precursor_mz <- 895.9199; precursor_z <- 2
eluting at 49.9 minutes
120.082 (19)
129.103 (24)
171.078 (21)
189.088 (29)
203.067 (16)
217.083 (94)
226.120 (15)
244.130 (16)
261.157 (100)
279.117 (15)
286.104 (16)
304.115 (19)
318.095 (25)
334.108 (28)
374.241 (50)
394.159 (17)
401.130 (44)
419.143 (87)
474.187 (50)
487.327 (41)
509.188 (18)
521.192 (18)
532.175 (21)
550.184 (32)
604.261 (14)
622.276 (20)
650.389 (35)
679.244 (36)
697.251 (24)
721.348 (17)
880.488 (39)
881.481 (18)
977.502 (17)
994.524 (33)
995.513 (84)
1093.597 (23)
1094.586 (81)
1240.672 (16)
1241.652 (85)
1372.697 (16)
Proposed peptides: {"TDSDMFVN[Deamidated]TEYLINK": "almost certain"}
Monoisotopic mass: 1789.8080 Da
Protein match: Beta-1,3-galactosyltransferase 2 (B3GALT2, O43825)
Protein positions: 251-265
Neutral mass: 1789.825 Da
Identified fragments: y2 = 261.16, b2 = 217.08, b4 = 419.14, y10 = 1241.65, y8 = 995.51, y9 = 1094.59, y3 = 374.24, b4-H2O = 401.13, y4 = 487.33, y7 = 880.49, b6-H2O = 679.24, y5 = 650.39, b5 = 550.18, a2 = 189.09, int. SDM = 334.11, int. DSD = 318.10, y1-H2O = 129.10, b6 = 697.25, b5-H2O = 532.18, b3 = 304.12, imm. F = 120.08, int. N[Deamidated]TEY = 509.19, y8-H2O = 977.50, int. DS = 203.07, y11 = 1372.70, y2-NH3 = 244.13, b3-H2O = 286.10, int. MF = 279.12

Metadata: Derived from Homo sapiens. Proteolytic enzyme: trypsin. Fragmentation was done with HCD.